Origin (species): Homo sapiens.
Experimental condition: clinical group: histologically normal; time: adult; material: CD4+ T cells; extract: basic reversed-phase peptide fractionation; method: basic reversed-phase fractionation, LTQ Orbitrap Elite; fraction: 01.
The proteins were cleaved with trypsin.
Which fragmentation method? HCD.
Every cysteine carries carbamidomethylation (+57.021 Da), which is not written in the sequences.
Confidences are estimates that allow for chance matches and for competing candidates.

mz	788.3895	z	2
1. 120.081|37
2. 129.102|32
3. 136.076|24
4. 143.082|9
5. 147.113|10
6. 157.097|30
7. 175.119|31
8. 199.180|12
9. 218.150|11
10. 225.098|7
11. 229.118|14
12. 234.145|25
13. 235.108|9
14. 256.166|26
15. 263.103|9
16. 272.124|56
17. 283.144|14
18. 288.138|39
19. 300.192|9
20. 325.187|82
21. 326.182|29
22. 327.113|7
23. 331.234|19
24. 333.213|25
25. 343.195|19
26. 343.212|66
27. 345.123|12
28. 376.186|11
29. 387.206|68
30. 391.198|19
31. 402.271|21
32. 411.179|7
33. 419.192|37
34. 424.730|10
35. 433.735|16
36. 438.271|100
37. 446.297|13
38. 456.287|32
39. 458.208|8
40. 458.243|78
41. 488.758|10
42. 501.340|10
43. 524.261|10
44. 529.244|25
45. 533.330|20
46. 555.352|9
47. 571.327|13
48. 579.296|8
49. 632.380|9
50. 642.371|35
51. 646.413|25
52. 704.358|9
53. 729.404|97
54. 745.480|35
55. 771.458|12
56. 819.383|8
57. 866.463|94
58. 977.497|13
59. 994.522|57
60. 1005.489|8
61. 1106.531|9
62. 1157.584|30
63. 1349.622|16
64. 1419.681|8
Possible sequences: {"[Carbamyl]-LDFYQHSWLPAR": "confident"}
Elemental formula: C74H102N20O19
Calculated monoisotopic mass: 1574.7630 Da
Error: +0.9 ppm
Bonds covered: 9 of 11
Taxon: Homo sapiens
Stretches of unproven order: W8-L9, P10-A11
Fragment assignments:
ion	m/z
F immonium	120.081
a1	129.102
Y immonium	136.076
b1	157.097
y1	175.119
internal-HS	225.098
internal-DF-CO	235.108
internal-DF	263.103
b2	272.124
y3-NH3	326.182
y3	343.212
internal-SWL	387.206
a3	391.198
internal-HSW	411.179
b3	419.192
y7-H2O++	424.730
y7++	433.735
y8-H2O++	488.758
internal-HSWL	524.261
y9++	579.296
y5	642.371
y6	729.404
y7	866.463
y8-NH3	977.497
y8	994.522
y9	1157.584
y11	1419.681